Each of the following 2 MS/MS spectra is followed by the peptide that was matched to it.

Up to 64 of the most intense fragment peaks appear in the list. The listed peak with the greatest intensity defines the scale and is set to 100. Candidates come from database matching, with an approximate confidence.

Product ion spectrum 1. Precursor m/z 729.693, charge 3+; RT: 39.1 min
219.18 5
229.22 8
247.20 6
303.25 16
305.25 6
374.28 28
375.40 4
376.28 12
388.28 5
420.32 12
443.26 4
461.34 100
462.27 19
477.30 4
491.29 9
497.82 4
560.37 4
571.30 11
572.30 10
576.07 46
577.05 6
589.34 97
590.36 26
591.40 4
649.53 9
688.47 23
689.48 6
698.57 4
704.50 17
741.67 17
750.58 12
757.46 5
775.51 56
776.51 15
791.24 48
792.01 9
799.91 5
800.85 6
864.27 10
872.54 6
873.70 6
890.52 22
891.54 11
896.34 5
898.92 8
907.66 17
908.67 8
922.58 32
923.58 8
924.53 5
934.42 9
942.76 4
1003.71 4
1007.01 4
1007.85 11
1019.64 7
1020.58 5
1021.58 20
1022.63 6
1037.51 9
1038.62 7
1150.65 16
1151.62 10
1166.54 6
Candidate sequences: {"[+304.2054]-N[+0.9840]GVQAM[+15.9949]VEFDSVQSAQR": "98%"}
Labelled peaks:
y2	303.25
y3	374.28
y4	461.34
y5	589.34
y6	688.47
y8	890.52
y9	1037.51
y10	1166.54
b1	420.32
b2	477.30
b4	704.50
b6	922.58
b7	1021.58
b8	1150.65
b8++	576.07
b9++	649.53
b11++	750.58
b12++	799.91
b13++	864.27
b14++	907.66
b16++	1007.01
y4-H2O	443.26
y5-H2O	571.30
y8-H2O	872.54
b11-H2O++	741.67
b12-H2O++	791.24
y7 or b5	775.51
y3 13C	375.40
y4 13C	462.27
y5 13C	590.36
y6 13C	689.48
y8 13C	891.54
b6 13C	923.58
b7 13C	1022.63
y9 13C	1038.62
b8 13C	1151.62

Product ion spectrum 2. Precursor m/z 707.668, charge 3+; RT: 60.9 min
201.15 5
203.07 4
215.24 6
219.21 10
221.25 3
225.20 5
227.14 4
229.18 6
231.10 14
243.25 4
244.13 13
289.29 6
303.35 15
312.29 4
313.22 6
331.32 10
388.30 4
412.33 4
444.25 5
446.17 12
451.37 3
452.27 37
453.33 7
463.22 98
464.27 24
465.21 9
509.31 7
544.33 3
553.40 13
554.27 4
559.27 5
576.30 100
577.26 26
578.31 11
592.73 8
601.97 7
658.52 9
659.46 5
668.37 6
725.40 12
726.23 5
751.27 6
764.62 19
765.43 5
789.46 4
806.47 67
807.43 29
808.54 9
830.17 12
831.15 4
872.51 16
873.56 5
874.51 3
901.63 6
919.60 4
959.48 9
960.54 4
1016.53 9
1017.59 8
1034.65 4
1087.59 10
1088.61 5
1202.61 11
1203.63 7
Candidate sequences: {"[+304.2054]-M[+15.9949]TN[+0.9840]GFSGADLTEIC[+57.0215]QR": "95%"}
Labelled peaks:
y2	303.35
y3	463.22
y4	576.30
y6	806.47
y7	919.60
y8	1034.65
b1	452.27
b2	553.40
b3	668.37
b4	725.40
b5	872.51
b6	959.48
b7	1016.53
b8	1087.59
b9	1202.61
b9++	601.97
b10++	658.52
b13++	830.17
y3-NH3	446.17
y6-NH3	789.46
b12-H2O++	764.62
b1 13C	453.33
y3 13C	464.27
b2 13C	554.27
y4 13C	577.26
b4 13C	726.23
y6 13C	807.43
b5 13C	873.56
b6 13C	960.54
b9 13C	1203.63

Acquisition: Sample organism: Rattus rattus. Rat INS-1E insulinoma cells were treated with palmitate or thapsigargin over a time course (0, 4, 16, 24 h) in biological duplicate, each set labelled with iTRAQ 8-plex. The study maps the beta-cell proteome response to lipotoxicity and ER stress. The proteins were cleaved with trypsin. Spectra were acquired by CID fragmentation; the instrument was LTQ Orbitrap Velos. The fragment scans are low resolution (about ±0.5 m/z).